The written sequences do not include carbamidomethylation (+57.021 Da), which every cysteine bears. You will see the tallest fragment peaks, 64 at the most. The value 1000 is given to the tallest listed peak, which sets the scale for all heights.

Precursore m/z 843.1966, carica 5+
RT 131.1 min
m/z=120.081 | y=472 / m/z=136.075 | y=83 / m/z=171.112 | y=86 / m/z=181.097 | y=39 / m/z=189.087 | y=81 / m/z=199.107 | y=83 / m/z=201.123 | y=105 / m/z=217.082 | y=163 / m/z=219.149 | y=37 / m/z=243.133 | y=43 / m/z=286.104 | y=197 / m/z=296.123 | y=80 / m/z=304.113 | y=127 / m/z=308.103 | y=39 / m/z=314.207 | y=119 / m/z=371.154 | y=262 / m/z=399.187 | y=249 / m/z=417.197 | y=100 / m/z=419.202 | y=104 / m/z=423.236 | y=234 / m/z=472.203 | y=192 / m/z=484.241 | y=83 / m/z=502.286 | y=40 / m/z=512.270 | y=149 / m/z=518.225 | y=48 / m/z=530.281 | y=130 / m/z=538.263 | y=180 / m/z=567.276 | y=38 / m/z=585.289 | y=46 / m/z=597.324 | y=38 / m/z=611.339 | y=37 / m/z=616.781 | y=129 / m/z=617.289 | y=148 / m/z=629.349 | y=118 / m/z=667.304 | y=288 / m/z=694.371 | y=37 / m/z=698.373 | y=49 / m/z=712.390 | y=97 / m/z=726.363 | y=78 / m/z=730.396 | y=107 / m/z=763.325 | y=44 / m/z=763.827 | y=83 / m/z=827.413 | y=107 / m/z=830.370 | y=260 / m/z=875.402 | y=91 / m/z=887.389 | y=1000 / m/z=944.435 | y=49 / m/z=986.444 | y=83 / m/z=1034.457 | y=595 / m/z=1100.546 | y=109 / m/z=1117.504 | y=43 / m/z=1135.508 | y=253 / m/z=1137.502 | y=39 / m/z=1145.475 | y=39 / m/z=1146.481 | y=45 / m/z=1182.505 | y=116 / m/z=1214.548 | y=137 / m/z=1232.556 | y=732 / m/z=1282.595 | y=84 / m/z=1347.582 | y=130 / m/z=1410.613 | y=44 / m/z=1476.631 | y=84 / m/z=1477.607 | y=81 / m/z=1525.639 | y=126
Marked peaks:
ion	m/z
y3	423.24
y4	538.26
y5	667.30
y6	830.37
y7	887.39
y8	1034.46
y9	1135.51
y10	1232.56
y10^2	616.78
y11	1347.58
y12	1476.63
b2	217.08
b3	304.11
b4	417.20
b5	530.28
b6	629.35
b7	730.40
b11	1100.55
y9-H2O	1117.50
y10-H2O	1214.55
b3-H2O	286.10
b4-H2O	399.19
b5-H2O	512.27
b6-H2O	611.34
b7-H2O	712.39
a2	189.09
a5	502.29
internal TP-CO	171.11
internal TP-H2O	181.10
internal TP	199.11
internal SL	201.12
internal LE	243.13
internal CF	308.10
internal SLL	314.21
internal PSAD	371.15
internal PSPH	419.20
internal PSADI	484.24
internal PSADIL	597.32
F immonium	120.08
Y immonium	136.08
Best hit: SESLLVTPSADILEPSPHPDMLCFVEDPTFGYEDFTR
Confidence: 0.90
Chemical formula: C188H279N43O63S2
Theoretical neutral mass: 4210.9391 Da
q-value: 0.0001
Protein: Sestrin-2 (SESN2, P58004)
Observed mass: 4210.947 Da
Residues whose order the peaks leave open: S1-E2, P8-D11, I12-V25, F35-R37

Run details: Sample species: Homo sapiens. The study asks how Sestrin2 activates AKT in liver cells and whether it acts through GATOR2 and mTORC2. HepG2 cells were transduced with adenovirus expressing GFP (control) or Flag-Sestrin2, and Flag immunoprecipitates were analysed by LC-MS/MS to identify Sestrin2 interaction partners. Conditions of this sample: strain: HepG2; material: cell lysate; extract: anti-Flag pull-down; time: 24 h after adenovirus. Peptides were generated by digestion with trypsin. The measurements used Orbitrap Fusion as the mass spectrometer and HCD for fragmentation.